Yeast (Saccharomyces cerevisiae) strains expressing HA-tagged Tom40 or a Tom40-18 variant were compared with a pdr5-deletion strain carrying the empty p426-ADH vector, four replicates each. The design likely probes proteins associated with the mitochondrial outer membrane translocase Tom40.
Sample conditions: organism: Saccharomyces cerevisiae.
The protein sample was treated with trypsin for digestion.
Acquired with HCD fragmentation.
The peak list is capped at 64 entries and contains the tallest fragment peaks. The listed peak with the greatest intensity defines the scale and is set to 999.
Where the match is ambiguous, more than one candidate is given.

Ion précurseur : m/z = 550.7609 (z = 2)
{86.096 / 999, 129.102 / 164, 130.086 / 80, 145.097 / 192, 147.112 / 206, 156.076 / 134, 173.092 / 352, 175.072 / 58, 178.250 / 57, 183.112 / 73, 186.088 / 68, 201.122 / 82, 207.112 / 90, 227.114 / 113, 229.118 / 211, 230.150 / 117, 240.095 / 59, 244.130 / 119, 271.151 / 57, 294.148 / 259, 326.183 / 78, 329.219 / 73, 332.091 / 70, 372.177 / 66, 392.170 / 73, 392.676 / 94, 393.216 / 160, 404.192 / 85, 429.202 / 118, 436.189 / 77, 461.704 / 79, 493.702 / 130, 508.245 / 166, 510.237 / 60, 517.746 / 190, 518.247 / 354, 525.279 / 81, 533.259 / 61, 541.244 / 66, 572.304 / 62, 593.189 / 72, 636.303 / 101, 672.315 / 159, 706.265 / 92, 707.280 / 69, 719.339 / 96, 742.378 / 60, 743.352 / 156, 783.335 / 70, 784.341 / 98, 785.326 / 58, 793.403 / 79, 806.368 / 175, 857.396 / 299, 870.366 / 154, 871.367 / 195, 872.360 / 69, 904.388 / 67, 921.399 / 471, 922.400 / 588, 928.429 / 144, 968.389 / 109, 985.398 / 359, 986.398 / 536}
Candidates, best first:
1. TAANAM[Oxidation]QAVAH | secure
Mods: oxidation on M6 | Formula: C44H73N15O16S | Theoretical neutral mass: 1099.5080 Da | Precursor error: -0.7 ppm | Cleavages seen: 8 of 10 | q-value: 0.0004 | Peptide ends: one end was not made by the enzyme | Order not shown by the fragments: T1-A2, Q7-A8
Assigned peaks: 145.097 -> a2, 156.076 -> y1, 173.092 -> b2, 227.114 -> y2, 244.130 -> b3, 326.183 -> y3, 372.177 -> y7^2+, 508.245 -> y5-17, 525.279 -> y5, 672.315 -> y6, 743.352 -> y7, 857.396 -> y8, 928.429 -> y9